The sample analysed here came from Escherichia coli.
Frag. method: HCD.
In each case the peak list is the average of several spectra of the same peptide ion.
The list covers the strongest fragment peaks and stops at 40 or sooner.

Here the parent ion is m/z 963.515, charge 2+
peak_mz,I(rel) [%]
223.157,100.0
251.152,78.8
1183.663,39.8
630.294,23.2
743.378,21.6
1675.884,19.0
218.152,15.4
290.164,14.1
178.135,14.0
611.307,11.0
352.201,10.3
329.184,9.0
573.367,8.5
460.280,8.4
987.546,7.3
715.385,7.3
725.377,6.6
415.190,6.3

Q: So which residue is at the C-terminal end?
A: K (lysine).

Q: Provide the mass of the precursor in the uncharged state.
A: 1925.015 Da, found by subtracting 1.00728 from the m/z and multiplying the difference by 2.

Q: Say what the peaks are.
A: 218.152: y2+ +AK, 460.280: y4+ +IE, 573.367: y5+ +I, 987.546: y9+, 1183.663: y11+ +PV, 1675.884: y15+, 251.152: b2+ +HI, 352.201: b3+ +T, 630.294: b5+ +YD, 743.378: b6+ +L, 329.184: y3-H2O+, 223.157: a2+, 715.385: a6+, 415.190: int(AIDD), 611.307: int(PVAIDD)

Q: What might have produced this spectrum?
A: HITYDLPVAIDDIIEAK
How sure: 0.99
Runners-up: none found

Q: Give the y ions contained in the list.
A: y2, y4, y5, y9, y11 and y15.